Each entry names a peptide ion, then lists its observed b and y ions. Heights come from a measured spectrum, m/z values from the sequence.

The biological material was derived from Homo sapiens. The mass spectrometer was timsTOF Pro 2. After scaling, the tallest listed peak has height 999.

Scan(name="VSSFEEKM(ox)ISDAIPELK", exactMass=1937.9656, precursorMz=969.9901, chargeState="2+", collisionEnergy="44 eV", mzs=[260.197, 486.292, 550.251, 599.376, 670.413, 679.293, 872.472, 954.424, 985.556, 1453.688], intensities=[663, 999, 769, 637, 592, 486, 354, 672, 716, 592], ion=["y2", "y4", "b5", "y5", "y6", "b6", "y8", "b8", "y9", "b13"])

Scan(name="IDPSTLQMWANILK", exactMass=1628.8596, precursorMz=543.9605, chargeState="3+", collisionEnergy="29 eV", mzs=[487.324, 514.251, 558.361, 627.335, 744.440, 755.393, 875.481, 1003.539], intensities=[591, 319, 999, 534, 513, 220, 288, 340], ion=["y4", "b5", "y5", "b6", "y6", "b7", "y7", "y8"])

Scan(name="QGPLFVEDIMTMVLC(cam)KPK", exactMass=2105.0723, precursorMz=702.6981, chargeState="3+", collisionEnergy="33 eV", mzs=[372.261, 372.725, 543.293, 554.290, 642.361, 645.375, 668.345, 732.867, 744.444, 771.404, 782.401, 855.935, 875.484, 886.430, 961.003, 976.532, 989.514, 999.515, 1107.572, 1220.656, 1231.603, 1335.683, 1464.726], intensities=[690, 999, 250, 519, 789, 513, 572, 933, 618, 243, 986, 769, 151, 631, 296, 230, 230, 335, 467, 230, 690, 335, 375], ion=["y3", "y6^2", "b5", "y9^2", "b6", "y5", "y11^2", "y12^2", "y6", "b7", "y13^2", "y14^2", "y7", "b8", "y16^2", "y8", "y17^2", "b9", "y9", "y10", "b11", "y11", "y12"])

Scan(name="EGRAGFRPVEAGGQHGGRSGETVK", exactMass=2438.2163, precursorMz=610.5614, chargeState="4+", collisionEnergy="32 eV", mzs=[246.181, 387.704, 514.268, 550.286, 578.297, 606.808, 614.315, 635.318, 642.826, 670.837, 706.855, 774.401, 833.419, 833.448, 890.469, 1027.528], intensities=[421, 553, 725, 269, 999, 166, 480, 671, 637, 387, 588, 157, 279, 304, 269, 680], ion=["y2", "b7^2", "y10^2", "b10^2", "y11^2", "y12^2", "b12^2", "y13^2", "b13^2", "y14^2", "b14^2", "b7", "y17^2", "y8", "y9", "y10"])

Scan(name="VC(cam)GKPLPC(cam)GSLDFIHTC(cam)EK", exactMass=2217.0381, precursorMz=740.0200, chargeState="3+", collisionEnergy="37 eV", mzs=[445.223, 585.294, 625.298, 642.807, 674.293, 752.412, 782.350, 887.419, 934.445, 979.977, 1049.472, 1056.496, 1059.992, 1249.588, 1306.610], intensities=[648, 999, 973, 754, 789, 447, 894, 902, 745, 79, 158, 491, 666, 386, 377], ion=["b4", "b11^2", "y10^2", "b12^2", "y5", "b7", "y13^2", "y15^2", "y7", "y17^2", "y8", "b10", "y18^2", "y10", "y11"])

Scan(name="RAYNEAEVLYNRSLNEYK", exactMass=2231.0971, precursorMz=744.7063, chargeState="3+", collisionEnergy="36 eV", mzs=[310.176, 353.169, 439.219, 467.225, 553.262, 634.294, 650.338, 666.346, 705.331, 740.371, 753.378, 834.374, 897.450, 933.442, 961.971, 1043.503, 1046.526, 1186.585, 1209.590], intensities=[554, 700, 541, 782, 134, 782, 999, 554, 503, 878, 579, 369, 388, 382, 782, 484, 420, 414, 350], ion=["y2", "b6^2", "y3", "b8^2", "y4", "b5", "y10^2", "y5", "b6", "b12^2", "y6", "b7", "b15^2", "b8", "b16^2", "b17^2", "b9", "y9", "b10"])

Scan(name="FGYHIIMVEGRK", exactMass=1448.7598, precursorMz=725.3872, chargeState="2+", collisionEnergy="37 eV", mzs=[303.214, 360.235, 489.278, 505.219, 588.346, 618.303, 719.387, 731.388, 832.471, 945.555, 961.496], intensities=[609, 503, 701, 815, 553, 999, 524, 595, 581, 496, 475], ion=["y2", "y3", "y4", "b4", "y5", "b5", "y6", "b6", "y7", "y8", "b8"])

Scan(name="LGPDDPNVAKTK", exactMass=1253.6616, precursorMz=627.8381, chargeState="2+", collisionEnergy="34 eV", mzs=[248.160, 376.255, 383.193, 447.293, 498.219, 546.361, 660.404, 709.315, 757.457, 808.384, 872.484, 879.421, 987.511, 1007.516, 1084.563, 1141.585], intensities=[420, 561, 400, 203, 519, 556, 193, 448, 999, 579, 415, 533, 438, 269, 198, 184], ion=["y2", "y3", "b4", "y4", "b5", "y5", "y6", "b7", "y7", "b8", "y8", "b9", "y9", "b10", "y10", "y11"])

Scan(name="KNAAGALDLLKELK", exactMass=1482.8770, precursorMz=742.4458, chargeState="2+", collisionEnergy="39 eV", mzs=[243.145, 260.197, 314.182, 385.219, 389.239, 442.241, 513.278, 517.334, 626.362, 630.419, 741.389, 743.503, 858.529, 967.557, 971.614, 1042.651, 1095.652, 1099.672, 1170.709, 1224.695, 1241.746, 1337.779, 1355.789], intensities=[116, 774, 481, 469, 432, 335, 999, 603, 505, 219, 341, 835, 560, 536, 189, 950, 560, 500, 536, 634, 554, 305, 560], ion=["b2", "y2", "b3", "b4", "y3", "b5", "b6", "y4", "b7", "y5", "b8", "y6", "y7", "b10", "y8", "y9", "b11", "y10", "y11", "b12", "y12", "b13", "y13"])

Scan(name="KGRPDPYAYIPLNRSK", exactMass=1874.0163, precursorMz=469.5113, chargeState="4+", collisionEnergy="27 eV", mzs=[357.716, 407.714, 439.278, 443.233, 504.289, 524.764, 554.305, 581.306, 617.373, 629.833, 651.357, 714.426, 814.421, 827.510, 885.458, 1048.521, 1061.610], intensities=[373, 305, 193, 331, 629, 344, 271, 245, 180, 196, 81, 999, 282, 209, 514, 167, 68], ion=["y6^2", "b7^2", "b4", "b8^2", "y4", "b9^2", "b5", "b10^2", "y5", "b11^2", "b6", "y6", "b7", "y7", "b8", "b9", "y9"])

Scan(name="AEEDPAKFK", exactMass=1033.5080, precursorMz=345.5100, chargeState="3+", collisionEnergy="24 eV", mzs=[294.181, 295.687, 422.276, 493.313, 590.366, 705.393, 834.436], intensities=[448, 884, 478, 969, 999, 484, 333], ion=["y2", "y5^2", "y3", "y4", "y5", "y6", "y7"])